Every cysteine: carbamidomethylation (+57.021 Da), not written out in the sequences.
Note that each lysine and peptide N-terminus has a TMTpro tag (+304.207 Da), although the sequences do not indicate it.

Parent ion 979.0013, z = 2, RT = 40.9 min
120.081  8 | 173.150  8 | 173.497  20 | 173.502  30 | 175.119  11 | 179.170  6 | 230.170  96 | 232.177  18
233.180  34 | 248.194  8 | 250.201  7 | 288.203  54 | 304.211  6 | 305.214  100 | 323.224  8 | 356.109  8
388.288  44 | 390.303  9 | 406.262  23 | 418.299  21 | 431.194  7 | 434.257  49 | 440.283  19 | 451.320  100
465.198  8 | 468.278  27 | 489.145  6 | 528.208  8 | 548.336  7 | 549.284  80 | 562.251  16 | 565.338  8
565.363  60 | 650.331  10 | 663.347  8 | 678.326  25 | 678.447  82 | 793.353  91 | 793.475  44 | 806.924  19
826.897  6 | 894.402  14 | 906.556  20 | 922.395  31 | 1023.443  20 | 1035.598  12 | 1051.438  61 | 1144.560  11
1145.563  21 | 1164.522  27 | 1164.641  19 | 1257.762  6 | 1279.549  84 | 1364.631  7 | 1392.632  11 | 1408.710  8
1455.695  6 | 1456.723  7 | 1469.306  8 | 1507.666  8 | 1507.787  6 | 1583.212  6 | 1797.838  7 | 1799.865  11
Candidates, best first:
  EDEDEELDLNK (confident, 99%)
Modified residues: only the fixed ones; Error: +3.0 ppm; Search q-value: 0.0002; Taxon: Rattus norvegicus; Neutral mass: 1955.988 Da; Residues whose order the peaks leave open: none
Ions assigned:
ion	m/z
intact tag	305.214
a1	406.262
b1	434.257
y1	451.320
DEDE internal	489.145
y2-NH3	548.336
b2	549.284
y2	565.363
a3	650.331
b3	678.326
y3	678.447
b4	793.353
y4	793.475
a5	894.402
y5	906.556
b5	922.395
a6	1023.443
y6	1035.598
b6	1051.438
b7	1164.522
y7	1164.641
b8	1279.549
a9	1364.631
b9	1392.632
y9	1408.710

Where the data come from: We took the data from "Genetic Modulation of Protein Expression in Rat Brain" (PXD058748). Organism of origin: Rattus norvegicus. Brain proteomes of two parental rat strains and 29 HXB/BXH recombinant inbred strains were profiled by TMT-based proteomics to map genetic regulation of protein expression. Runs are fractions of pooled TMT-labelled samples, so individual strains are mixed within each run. Sample details: material: whole brain. Digestion enzyme: trypsin. Instrument and fragmentation method: Orbitrap Fusion, HCD.